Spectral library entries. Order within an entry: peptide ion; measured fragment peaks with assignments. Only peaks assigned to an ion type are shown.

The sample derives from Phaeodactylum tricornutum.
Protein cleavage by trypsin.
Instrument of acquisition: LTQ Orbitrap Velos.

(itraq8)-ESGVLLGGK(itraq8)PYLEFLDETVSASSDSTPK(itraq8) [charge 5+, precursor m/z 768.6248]
274.688 (rel. int. 52) y2 2+
305.210 (rel. int. 6) tag ion
325.213 (rel. int. 3) y3 2+
451.316 (rel. int. 20) y1
503.250 (rel. int. 6) int(PYLE)
547.351 (rel. int. 8) int(GGK(itraq8))
548.367 (rel. int. 100) y2
578.306 (rel. int. 6) b3
649.417 (rel. int. 5) y3
677.374 (rel. int. 28) b4
725.445 (rel. int. 59) b9 2+
736.447 (rel. int. 8) y4
790.458 (rel. int. 32) b5
851.470 (rel. int. 5) y5
855.504 (rel. int. 9) b11 2+
903.547 (rel. int. 5) b6
912.051 (rel. int. 10) b12 2+
938.502 (rel. int. 6) y6
976.566 (rel. int. 27) b13 2+
1025.541 (rel. int. 9) y7
1050.101 (rel. int. 18) b14 2+
1050.600 (rel. int. 26) b14 2+ isotope
1106.642 (rel. int. 10) b15 2+
1164.153 (rel. int. 7) b16 2+
1183.608 (rel. int. 8) y9
1228.680 (rel. int. 4) b17 2+
1270.198 (rel. int. 5) b18-H2O 2+
1270.698 (rel. int. 10) b18-H2O 2+ isotope
P(correct): 0.99

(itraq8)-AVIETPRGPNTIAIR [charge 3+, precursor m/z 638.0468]
175.119 (rel. int. 100) y1
305.210 (rel. int. 61) tag ion
376.247 (rel. int. 45) b1
475.315 (rel. int. 29) b2
539.308 (rel. int. 18) y10-NH3 2+
588.398 (rel. int. 19) b3
598.345 (rel. int. 52) y11 2+
662.862 (rel. int. 20) y12 2+
717.439 (rel. int. 31) b4
719.407 (rel. int. 30) y13 2+
768.948 (rel. int. 44) y14 2+
769.446 (rel. int. 48) y14 2+ isotope
784.471 (rel. int. 17) y7
812.966 (rel. int. 24) b13 2+
841.488 (rel. int. 22) y8
1077.623 (rel. int. 21) y10-NH3
P(correct): 0.99

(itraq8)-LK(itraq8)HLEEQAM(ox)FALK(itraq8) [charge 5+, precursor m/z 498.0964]
282.703 (rel. int. 6) y2 2+
305.209 (rel. int. 4) tag ion
410.597 (rel. int. 2) b5 3+
418.293 (rel. int. 2) b1
425.799 (rel. int. 3) b2 2+
451.314 (rel. int. 52) y1
453.609 (rel. int. 4) b6 3+
485.297 (rel. int. 3) parent-CH4SO 5+
485.495 (rel. int. 5) parent-CH4SO 5+ isotope
494.328 (rel. int. 2) b3 2+
496.297 (rel. int. 41) b7 3+
519.976 (rel. int. 100) b8 3+
550.869 (rel. int. 2) b4 2+
564.398 (rel. int. 49) y2
568.987 (rel. int. 83) b9 3+
615.394 (rel. int. 4) b5 2+
618.010 (rel. int. 8) b10 3+
635.434 (rel. int. 6) y3
641.692 (rel. int. 2) b11 3+
679.911 (rel. int. 3) b6 2+
743.941 (rel. int. 5) b7 2+
779.461 (rel. int. 10) b8 2+
782.504 (rel. int. 4) y4
852.976 (rel. int. 16) b9 2+
P(correct): 0.99

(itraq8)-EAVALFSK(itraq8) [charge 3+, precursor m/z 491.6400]
157.134 (rel. int. 4) int(AL-CO)
171.114 (rel. int. 1) int(AV)
185.129 (rel. int. 3) int(AL)
207.112 (rel. int. 5) int(FS-CO)
233.165 (rel. int. 5) int(LF-CO)
235.107 (rel. int. 4) int(FS)
261.160 (rel. int. 2) int(LF)
269.678 (rel. int. 4) y2 2+
334.205 (rel. int. 2) y3-H2O 2+
343.215 (rel. int. 2) y3 2+
406.258 (rel. int. 1) a1
434.253 (rel. int. 19) b1
451.317 (rel. int. 33) y1
477.295 (rel. int. 4) a2
505.290 (rel. int. 54) b2
520.338 (rel. int. 3) y2-H2O
538.348 (rel. int. 69) y2
576.363 (rel. int. 7) a3
604.358 (rel. int. 61) b3
647.400 (rel. int. 4) a4
667.409 (rel. int. 6) y3-H2O
675.395 (rel. int. 100) b4
685.416 (rel. int. 38) y3
760.482 (rel. int. 4) a5
788.479 (rel. int. 32) b5
798.502 (rel. int. 6) y4
869.539 (rel. int. 4) y5
935.550 (rel. int. 1) b6
P(correct): 0.90

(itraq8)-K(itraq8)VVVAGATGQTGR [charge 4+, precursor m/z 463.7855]
175.119 (rel. int. 15) y1
305.210 (rel. int. 36) tag ion
333.189 (rel. int. 16) y3
369.254 (rel. int. 45) b1 2+
418.789 (rel. int. 85) b2 2+
459.534 (rel. int. 26) parent-NH3 4+
461.252 (rel. int. 20) y4
468.325 (rel. int. 100) b3 2+
517.858 (rel. int. 45) b4 2+
518.268 (rel. int. 44) y5
518.361 (rel. int. 51) b4 2+ isotope
581.890 (rel. int. 38) b6 2+
582.391 (rel. int. 48) b6 2+ isotope
617.409 (rel. int. 23) b7 2+
617.911 (rel. int. 28) b7 2+ isotope
729.363 (rel. int. 26) y8-H2O
747.367 (rel. int. 16) y8
800.401 (rel. int. 18) y9-H2O
P(correct): 0.99

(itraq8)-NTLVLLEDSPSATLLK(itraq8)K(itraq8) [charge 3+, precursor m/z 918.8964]
305.209 (rel. int. 34) tag ion
357.178 (rel. int. 13) int(PSAT)
419.252 (rel. int. 40) b1
451.313 (rel. int. 71) y1
520.301 (rel. int. 26) b2
633.384 (rel. int. 63) b3
732.451 (rel. int. 100) b4
776.997 (rel. int. 35) y9 2+
845.538 (rel. int. 83) b5
883.612 (rel. int. 30) y2
912.892 (rel. int. 15) parent-H2O 3+
913.231 (rel. int. 37) parent-NH3 3+
955.571 (rel. int. 17) y12 2+
958.621 (rel. int. 25) b6
996.703 (rel. int. 22) y3
1012.102 (rel. int. 17) y13 2+
1012.610 (rel. int. 25) y13 2+ isotope
1087.668 (rel. int. 27) b7
1152.676 (rel. int. 16) b16 2+
1202.685 (rel. int. 43) b8
1289.723 (rel. int. 45) b9
1465.964 (rel. int. 19) y8
P(correct): 0.99